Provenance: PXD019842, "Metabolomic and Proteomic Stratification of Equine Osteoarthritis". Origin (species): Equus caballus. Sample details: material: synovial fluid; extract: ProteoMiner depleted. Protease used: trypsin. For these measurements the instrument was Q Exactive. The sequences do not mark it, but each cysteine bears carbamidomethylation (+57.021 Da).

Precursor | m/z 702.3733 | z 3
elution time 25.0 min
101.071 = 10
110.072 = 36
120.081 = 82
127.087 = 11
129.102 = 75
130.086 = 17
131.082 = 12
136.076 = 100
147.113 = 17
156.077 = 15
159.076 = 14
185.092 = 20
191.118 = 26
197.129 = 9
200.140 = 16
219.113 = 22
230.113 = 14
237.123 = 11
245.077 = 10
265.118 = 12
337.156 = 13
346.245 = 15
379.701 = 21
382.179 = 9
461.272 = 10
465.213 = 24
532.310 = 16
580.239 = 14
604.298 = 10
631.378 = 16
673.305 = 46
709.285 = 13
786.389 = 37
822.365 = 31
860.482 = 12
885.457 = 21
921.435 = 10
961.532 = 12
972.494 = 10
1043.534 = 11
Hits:
1. TWRNDLVSATTTQVADAKK	0.99
Calculated monoisotopic mass: 2104.0913 Da; Bonds covered: 12 of 18; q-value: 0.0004; Species: Equus caballus; Precursor neutral mass: 2104.098 Da; Residues whose order the peaks leave open: T1-D5, T12-Q13, A17-K18
What each peak is:
101.071 = 10 Q immonium
110.072 = 36 ?
120.081 = 82 ?
127.087 = 11 ?
129.102 = 75 y1-H2O
130.086 = 17 y1-NH3
131.082 = 12 ?
136.076 = 100 ?
147.113 = 17 y1
156.077 = 15 ?
159.076 = 14 ?
185.092 = 20 ?
191.118 = 26 ?
197.129 = 9 ?
200.140 = 16 ?
219.113 = 22 ?
230.113 = 14 ?
237.123 = 11 ?
245.077 = 10 ?
265.118 = 12 ?
337.156 = 13 b5++
346.245 = 15 y3
379.701 = 21 ?
382.179 = 9 ?
461.272 = 10 y4
465.213 = 24 ?
532.310 = 16 y5
580.239 = 14 ?
604.298 = 10 ?
631.378 = 16 y6
673.305 = 46 b5
709.285 = 13 ?
786.389 = 37 b6
822.365 = 31 ?
860.482 = 12 y8
885.457 = 21 b7
921.435 = 10 ?
961.532 = 12 y9
972.494 = 10 b8
1043.534 = 11 b9